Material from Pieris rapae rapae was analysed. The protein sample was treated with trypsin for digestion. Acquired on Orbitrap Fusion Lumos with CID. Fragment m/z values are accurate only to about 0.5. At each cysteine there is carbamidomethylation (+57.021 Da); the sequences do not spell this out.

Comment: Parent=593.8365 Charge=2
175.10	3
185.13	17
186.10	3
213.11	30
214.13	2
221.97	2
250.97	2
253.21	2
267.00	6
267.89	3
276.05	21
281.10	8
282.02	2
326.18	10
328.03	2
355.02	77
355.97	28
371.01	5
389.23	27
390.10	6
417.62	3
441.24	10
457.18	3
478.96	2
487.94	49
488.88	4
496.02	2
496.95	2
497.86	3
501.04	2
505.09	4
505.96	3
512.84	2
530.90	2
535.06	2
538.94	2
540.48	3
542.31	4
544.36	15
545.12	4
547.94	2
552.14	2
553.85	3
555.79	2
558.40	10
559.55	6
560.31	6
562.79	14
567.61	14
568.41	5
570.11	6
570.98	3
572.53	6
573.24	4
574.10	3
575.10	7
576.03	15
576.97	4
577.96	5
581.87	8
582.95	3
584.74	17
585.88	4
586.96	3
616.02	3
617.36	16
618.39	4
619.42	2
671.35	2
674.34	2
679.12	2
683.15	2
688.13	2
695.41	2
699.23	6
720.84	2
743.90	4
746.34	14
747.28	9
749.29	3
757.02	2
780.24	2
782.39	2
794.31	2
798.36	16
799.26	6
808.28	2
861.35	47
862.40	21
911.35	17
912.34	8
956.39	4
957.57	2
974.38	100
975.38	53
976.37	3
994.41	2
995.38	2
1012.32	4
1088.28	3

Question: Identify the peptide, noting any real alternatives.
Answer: VLLDEEVLTR
Estimated confidence: 99%

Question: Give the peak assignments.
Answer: 175.10 -> y1 | 185.13 -> a2 | 213.11 -> b2 | 276.05 -> y2 | 326.18 -> b3 | 389.23 -> y3 | 390.10 -> y3 13C | 441.24 -> b4 | 487.94 -> y8++ | 544.36 -> y9++ | 584.74 -> prec-H2O++ | 617.36 -> y5 | 618.39 -> y5 13C | 699.23 -> b6 | 746.34 -> y6 | 798.36 -> b7 | 799.26 -> b7 13C | 861.35 -> y7 | 862.40 -> y7 13C | 911.35 -> b8 | 912.34 -> b8 13C | 956.39 -> y8-H2O | 957.57 -> y8-H2O 13C | 974.38 -> y8 | 975.38 -> y8 13C